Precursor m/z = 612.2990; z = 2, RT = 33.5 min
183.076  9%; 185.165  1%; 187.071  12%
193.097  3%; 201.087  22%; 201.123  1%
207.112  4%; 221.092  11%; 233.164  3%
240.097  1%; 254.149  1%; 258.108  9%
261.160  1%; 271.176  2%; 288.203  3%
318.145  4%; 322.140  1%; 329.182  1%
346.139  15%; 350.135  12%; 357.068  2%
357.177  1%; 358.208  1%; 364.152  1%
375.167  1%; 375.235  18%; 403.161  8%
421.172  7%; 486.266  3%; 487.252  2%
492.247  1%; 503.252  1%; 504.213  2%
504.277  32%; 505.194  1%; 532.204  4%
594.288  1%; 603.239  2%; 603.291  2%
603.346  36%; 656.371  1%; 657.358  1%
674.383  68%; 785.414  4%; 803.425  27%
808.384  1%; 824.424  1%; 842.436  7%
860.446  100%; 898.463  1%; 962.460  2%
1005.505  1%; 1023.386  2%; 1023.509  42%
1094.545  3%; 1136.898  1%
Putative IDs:
#1 EAYGEAVESLR [0.99]
Mods: none; Theoretical neutral mass: 1222.5830 Da; Precursor mass error: +0.4 ppm; Bonds covered: 9 of 10; From protein: Thioredoxin (CT1215, Q8KD40); Location: 203-213; Precursor neutral mass: 1222.583 Da
Fragment annotation:
183.076  9% = b2-H2O; 185.165  1% = none; 187.071  12% = int. GE
193.097  3% = int. YG-CO; 201.087  22% = b2; 201.123  1% = int. SL
207.112  4% = none; 221.092  11% = int. YG; 233.164  3% = none
240.097  1% = int. GEA-H2O; 254.149  1% = none; 258.108  9% = int. GEA
261.160  1% = none; 271.176  2% = y2-NH3; 288.203  3% = y2
318.145  4% = none; 322.140  1% = none; 329.182  1% = y6-NH3++
346.139  15% = b3-H2O; 350.135  12% = int. YGE; 357.068  2% = none
357.177  1% = int. GEAV; 358.208  1% = y3-NH3; 364.152  1% = b3
375.167  1% = none; 375.235  18% = y3; 403.161  8% = b4-H2O
421.172  7% = b4; 486.266  3% = y4-H2O; 487.252  2% = y4-NH3
492.247  1% = none; 503.252  1% = y9-H2O++; 504.213  2% = none
504.277  32% = y4; 505.194  1% = none; 532.204  4% = b5-H2O
594.288  1% = none; 603.239  2% = b6-H2O; 603.291  2% = precursor-H2O++
603.346  36% = y5; 656.371  1% = y6-H2O; 657.358  1% = y6-NH3
674.383  68% = y6; 785.414  4% = y7-H2O; 803.425  27% = y7
808.384  1% = none; 824.424  1% = none; 842.436  7% = y8-H2O
860.446  100% = y8; 898.463  1% = none; 962.460  2% = none
1005.505  1% = y9-H2O; 1023.386  2% = none; 1023.509  42% = y9
1094.545  3% = y10; 1136.898  1% = none

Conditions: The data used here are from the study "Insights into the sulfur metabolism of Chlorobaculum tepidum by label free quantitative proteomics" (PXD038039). Derived from Chlorobaculum tepidum TLS. Recorded for this sample: material: extracellular sulfur globules; time: 20 hours post incubation. Digested with trypsin. For these spectra the fragmentation method was HCD.